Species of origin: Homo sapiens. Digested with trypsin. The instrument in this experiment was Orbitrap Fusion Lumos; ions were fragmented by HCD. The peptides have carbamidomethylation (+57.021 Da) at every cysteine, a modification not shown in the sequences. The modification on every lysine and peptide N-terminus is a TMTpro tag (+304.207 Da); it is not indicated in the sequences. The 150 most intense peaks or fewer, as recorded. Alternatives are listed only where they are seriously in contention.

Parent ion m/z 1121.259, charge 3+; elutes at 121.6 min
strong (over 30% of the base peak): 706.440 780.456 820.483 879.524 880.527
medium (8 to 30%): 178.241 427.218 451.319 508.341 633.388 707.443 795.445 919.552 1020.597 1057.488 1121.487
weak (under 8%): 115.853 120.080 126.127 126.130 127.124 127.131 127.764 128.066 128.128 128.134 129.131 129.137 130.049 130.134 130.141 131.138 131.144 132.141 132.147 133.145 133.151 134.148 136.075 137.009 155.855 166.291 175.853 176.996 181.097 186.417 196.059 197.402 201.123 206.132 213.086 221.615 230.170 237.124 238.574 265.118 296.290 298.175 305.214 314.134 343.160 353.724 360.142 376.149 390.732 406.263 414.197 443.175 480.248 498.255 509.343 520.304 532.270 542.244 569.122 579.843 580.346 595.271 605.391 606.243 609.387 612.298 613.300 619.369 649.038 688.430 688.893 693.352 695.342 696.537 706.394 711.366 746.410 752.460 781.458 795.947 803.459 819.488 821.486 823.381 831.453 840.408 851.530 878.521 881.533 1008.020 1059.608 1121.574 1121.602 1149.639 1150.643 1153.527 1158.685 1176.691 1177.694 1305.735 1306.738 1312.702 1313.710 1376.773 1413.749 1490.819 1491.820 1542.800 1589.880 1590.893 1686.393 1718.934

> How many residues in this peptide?
25 residues in total.

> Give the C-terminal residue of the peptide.
That is lysine (K).

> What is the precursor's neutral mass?
Take the m/z, subtract 1.00728, multiply what remains by 3, and you get 3360.755 Da.

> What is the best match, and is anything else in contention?
TNLFVPTVEANVETETYETVNPTGK (prob. 99%)

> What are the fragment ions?
  120.080 Imm-F
  126.127 tag reporter
  126.130 tag reporter
  127.124 tag reporter
  127.131 tag reporter
  128.128 tag reporter
  128.134 tag reporter
  129.131 tag reporter
  129.137 tag reporter
  130.134 tag reporter
  130.141 tag reporter
  131.138 tag reporter
  131.144 tag reporter
  132.141 tag reporter
  132.147 tag reporter
  133.145 tag reporter
  133.151 tag reporter
  134.148 tag reporter
  136.075 Imm-Y
  201.123 int TV
  237.124 int TY-CO
  265.118 int TY
  298.175 int VPT
  305.214 whole tag
  343.160 int NVE
  353.724 y4^2
  360.142 int ETE
  406.263 b1
  414.197 int VEAN
  427.218 int PTVE
  451.319 y1
  498.255 int PTVEA
  508.341 y2
  509.343 y2 M+1
  520.304 b2
  605.391 a3
  609.387 y3
  612.298 int PTVEAN
  613.300 int PTVEAN M+1
  633.388 b3
  688.430 y4-H2O
  706.440 y4
  707.443 y4 M+1
  752.460 a4
  780.456 b4
  781.458 b4 M+1
  803.459 y5-NH3
  820.483 y5
  821.486 y5 M+1
  851.530 a5
  879.524 b5
  880.527 b5 M+1
  881.533 b5 M+2
  919.552 y6
  1020.597 y7
  1059.608 b7-H2O
  1149.639 y8
  1150.643 y8 M+1
  1158.685 b8-H2O
  1176.691 b8
  1177.694 b8 M+1
  1305.735 b9
  1306.738 b9 M+1
  1312.702 y9
  1313.710 y9 M+1
  1376.773 b10
  1413.749 y10
  1490.819 b11
  1491.820 b11 M+1
  1542.800 y11
  1589.880 b12
  1590.893 b12 M+1
  1718.934 b13

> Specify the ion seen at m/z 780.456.
The annotation at m/z 780.456 is b4, which stands for the first 4 residues (TNLF), charge 1+.

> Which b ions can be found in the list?
b1, b2, b3, b4, b5, b8, b9, b10, b11, b12 and b13.

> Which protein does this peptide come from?
Protocadherin-17 (PCDH17, O14917), residues 971 to 995.